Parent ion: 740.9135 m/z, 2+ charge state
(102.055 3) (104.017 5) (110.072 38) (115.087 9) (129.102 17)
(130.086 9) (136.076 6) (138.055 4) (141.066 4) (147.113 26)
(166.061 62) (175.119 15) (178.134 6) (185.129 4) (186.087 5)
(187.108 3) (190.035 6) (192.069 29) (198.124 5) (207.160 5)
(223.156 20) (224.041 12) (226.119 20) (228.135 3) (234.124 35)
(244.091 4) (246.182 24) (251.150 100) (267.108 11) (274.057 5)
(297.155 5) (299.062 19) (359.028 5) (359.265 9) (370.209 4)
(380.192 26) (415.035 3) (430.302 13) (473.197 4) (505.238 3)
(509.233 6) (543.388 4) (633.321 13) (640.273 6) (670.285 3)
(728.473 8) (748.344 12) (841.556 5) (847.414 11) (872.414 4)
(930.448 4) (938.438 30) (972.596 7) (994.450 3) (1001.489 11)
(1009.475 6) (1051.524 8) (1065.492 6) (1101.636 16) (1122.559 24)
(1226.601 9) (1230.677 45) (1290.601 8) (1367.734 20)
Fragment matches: 147.11 is y1 | 246.18 is y2 | 359.27 is y3 | 430.30 is y4 | 543.39 is y5 | 728.47 is y7 | 841.56 is y8 | 972.60 is y9 | 1101.64 is y10 | 1230.68 is y11 | 1367.73 is y12 | 251.15 is b2 | 380.19 is b3 | 509.23 is b4 | 640.27 is b5 | 938.44 is b8 | 1051.52 is b9 | 1122.56 is b10 | 129.10 is y1-18 | 130.09 is y1-17 | 223.16 is a2 | 185.13 is internal AL | 186.09 is internal NA | 228.14 is internal IN | 267.11 is internal HE | 370.21 is internal NALA | 102.06 is immonium E | 110.07 is immonium H
Putative peptide: IHEEMINALAIVK, probability 99%
Molecular formula: C66H113N17O19S | Calculated monoisotopic mass: 1479.8119 Da | Share of listed intensity explained: 57% | Bond coverage: 11 of 12 | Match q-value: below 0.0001 | Source protein: Aspartate ammonia-lyase (ansB, P26899) | Protein positions: 44-56 | Taxon: Bacillus subtilis | Precursor neutral mass: 1479.812 Da | Stretches of unproven order: N7-A8

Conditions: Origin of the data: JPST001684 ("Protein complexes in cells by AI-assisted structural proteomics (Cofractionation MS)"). The sample material stems from Bacillus subtilis subsp. subtilis str. 168. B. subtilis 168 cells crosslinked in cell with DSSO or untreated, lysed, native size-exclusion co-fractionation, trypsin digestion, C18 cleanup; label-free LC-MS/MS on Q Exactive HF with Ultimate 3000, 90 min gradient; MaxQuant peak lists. Recorded for this sample: strain: 168. The proteins were cleaved with trypsin.